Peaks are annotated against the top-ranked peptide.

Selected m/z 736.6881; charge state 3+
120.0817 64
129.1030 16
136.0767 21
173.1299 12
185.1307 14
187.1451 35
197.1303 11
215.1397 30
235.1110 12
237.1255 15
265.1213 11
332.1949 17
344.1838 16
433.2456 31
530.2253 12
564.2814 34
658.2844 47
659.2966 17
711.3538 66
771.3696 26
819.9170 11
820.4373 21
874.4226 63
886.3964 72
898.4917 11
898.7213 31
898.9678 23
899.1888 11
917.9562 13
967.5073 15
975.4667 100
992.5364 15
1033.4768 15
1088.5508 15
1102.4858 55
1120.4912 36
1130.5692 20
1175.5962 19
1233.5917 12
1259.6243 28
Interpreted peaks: 120.0817 is imm. F, 129.1030 is y1-18, 136.0767 is imm. Y, 187.1451 is internal-IT-28, 197.1303 is internal-IT-18, 215.1397 is internal-IT, 235.1110 is internal-FS, 237.1255 is internal-TY-28, 265.1213 is internal-TY, 332.1949 is y3, 433.2456 is y4, 530.2253 is b4, 564.2814 is y5, 658.2844 is b5, 659.2966 is b11-17(2+), 711.3538 is y6, 771.3696 is b6, 874.4226 is y7, 886.3964 is b7, 975.4667 is y8, 1033.4768 is b8, 1088.5508 is y9, 1102.4858 is b9-18, 1120.4912 is b9, 1175.5962 is y10, 1233.5917 is b10
Leading candidate: EREDQIDFSITYFMTGQK (99%)
Modified residues: none
Theoretical neutral mass: 2207.0205 Da
Precursor mass error: +9.9 ppm
Intensity explained: 78%
Cleavages seen: 12 of 17
Source protein: Amino acid ABC transporter substrate-binding protein (C3Y92_19265, A0A4P6HPM8)
Position in protein: 107-124
Residues whose order the peaks leave open: E1-D4, G16-K18

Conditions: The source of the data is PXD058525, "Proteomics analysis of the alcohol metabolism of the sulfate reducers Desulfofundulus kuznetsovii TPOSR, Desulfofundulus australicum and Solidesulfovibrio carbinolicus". Sample conditions: material: cells; genotype: wild type; treatment: electron donor: ethanol; dose: 20 mM; medium: sulfate basal medium with cobalt and vitamin B12; time: mid-exponential phase. enzyme=trypsin. Setup: Orbitrap Exploris 480, HCD.